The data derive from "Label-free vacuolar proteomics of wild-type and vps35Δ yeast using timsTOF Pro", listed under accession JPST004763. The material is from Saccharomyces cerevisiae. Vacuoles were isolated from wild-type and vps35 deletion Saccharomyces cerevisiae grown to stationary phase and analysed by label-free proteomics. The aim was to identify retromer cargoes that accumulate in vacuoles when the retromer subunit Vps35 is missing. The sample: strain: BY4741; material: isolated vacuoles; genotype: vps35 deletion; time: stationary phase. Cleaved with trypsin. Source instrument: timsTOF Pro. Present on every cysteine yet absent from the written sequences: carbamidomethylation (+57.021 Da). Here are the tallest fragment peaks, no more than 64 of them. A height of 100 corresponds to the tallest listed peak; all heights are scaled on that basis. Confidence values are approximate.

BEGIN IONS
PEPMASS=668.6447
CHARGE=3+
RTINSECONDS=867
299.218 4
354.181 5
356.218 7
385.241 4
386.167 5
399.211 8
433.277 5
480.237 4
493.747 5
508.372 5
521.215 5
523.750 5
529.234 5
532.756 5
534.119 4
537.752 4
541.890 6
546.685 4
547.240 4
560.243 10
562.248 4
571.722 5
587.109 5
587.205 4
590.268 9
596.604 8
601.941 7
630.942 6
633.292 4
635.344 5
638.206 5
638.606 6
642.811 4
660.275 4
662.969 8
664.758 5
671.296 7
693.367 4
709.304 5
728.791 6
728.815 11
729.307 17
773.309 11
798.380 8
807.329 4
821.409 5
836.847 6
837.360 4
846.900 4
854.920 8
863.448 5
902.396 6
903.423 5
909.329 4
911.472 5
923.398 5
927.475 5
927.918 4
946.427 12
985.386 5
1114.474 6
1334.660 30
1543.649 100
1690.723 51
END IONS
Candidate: ISLFSDYDENNAHVHSR (prob. 0.90)
Error: -0.5 ppm; Bond coverage: 7 of 16; Taxon: Saccharomyces cerevisiae; Neutral mass: 2002.912 Da
Matched peaks:
1543.65 → y13
1690.72 → y14
728.82 → y12 2+
662.97 → prec-NH3 3+
399.21 → y3
601.94 → y15 3+
671.30 → y11 2+
902.40 → y15 2+
836.85 → y14-H2O 2+
635.34 → y5
923.40 → b8-H2O
523.75 → y9-NH3 2+
837.36 → y14-NH3 2+